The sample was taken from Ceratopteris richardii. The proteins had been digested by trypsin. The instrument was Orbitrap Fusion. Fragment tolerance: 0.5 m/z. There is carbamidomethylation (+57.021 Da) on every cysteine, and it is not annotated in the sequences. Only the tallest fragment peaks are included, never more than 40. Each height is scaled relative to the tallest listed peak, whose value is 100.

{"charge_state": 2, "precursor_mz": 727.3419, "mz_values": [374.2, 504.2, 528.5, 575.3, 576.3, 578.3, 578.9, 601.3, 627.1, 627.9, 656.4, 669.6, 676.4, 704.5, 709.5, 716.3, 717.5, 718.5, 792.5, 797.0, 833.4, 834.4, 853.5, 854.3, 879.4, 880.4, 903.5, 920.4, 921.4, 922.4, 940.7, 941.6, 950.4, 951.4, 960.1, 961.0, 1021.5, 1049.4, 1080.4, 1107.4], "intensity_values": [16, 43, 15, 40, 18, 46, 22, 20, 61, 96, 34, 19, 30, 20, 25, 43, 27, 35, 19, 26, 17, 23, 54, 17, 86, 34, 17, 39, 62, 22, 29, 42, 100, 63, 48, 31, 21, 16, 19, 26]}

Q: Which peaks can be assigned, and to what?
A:
374.2 y3
601.3 y5
716.3 y6
879.4 y7
950.4 y8
1049.4 y9
656.4 y11(2+)
504.2 b5
575.3 b6
853.5 b8
1080.4 b10
718.5 precursor-H2O(2+)
576.3 b6 isotope
854.3 b8 isotope
880.4 y7 isotope
951.4 y8 isotope

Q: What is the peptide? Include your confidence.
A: AAFDVAYDNIHAF (99%)

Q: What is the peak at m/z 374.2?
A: Identity of m/z 374.2: y3 - the last 3 residues (HAF), charge 1+.

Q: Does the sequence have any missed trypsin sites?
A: It has none.